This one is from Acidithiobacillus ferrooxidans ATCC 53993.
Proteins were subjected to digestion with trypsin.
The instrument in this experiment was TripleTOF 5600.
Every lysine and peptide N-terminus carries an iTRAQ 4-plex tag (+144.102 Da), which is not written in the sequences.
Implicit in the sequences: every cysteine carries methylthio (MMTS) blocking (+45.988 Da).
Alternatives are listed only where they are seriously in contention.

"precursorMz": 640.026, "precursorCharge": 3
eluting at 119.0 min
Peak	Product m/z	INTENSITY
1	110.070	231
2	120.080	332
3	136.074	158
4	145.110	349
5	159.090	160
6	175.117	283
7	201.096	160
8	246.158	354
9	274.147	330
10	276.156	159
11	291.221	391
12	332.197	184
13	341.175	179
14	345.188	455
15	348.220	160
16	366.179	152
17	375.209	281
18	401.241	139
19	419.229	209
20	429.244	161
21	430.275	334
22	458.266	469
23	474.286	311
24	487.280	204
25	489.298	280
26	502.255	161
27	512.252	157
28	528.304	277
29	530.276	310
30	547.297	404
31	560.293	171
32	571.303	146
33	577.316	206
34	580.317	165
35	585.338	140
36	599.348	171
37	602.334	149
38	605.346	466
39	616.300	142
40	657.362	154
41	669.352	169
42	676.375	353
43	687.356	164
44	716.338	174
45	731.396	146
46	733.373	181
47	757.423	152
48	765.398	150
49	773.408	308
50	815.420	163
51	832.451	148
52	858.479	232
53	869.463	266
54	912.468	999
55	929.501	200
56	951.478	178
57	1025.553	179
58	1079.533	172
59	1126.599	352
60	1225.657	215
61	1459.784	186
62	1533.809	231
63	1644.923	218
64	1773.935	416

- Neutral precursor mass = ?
  The neutral mass is 1917.056 Da, from (m/z − 1.00728) × 3.

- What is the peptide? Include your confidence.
  EALFAVTIPERPGAFR [very high]

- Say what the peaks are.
  y1 +R 175.117, y5 547.297, y7 +ER 832.451, y8 +P 929.501, y12++ 657.362, y15 +ALF 1644.923, b1 +E 274.147, b2 +A 345.188, b3 +L 458.266, b4 +F 605.346, b5 +A 676.375, y5-NH3 530.276, y7-NH3 815.420, y8-NH3 912.468, y9-NH3 1025.553, y10-NH3 1126.599, y11-NH3 1225.657, b6-H2O 757.423, b7-H2O 858.479, a1 246.158, a3 430.275, internal ALF 332.197, internal FAVT 419.229, imm F 120.080, tag ion 145.110

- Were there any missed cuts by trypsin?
  No, none.

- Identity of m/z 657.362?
  m/z: 657.362 | Ion: y12++ | Description: the last 12 residues (AVTIPERPGAFR), charge 2+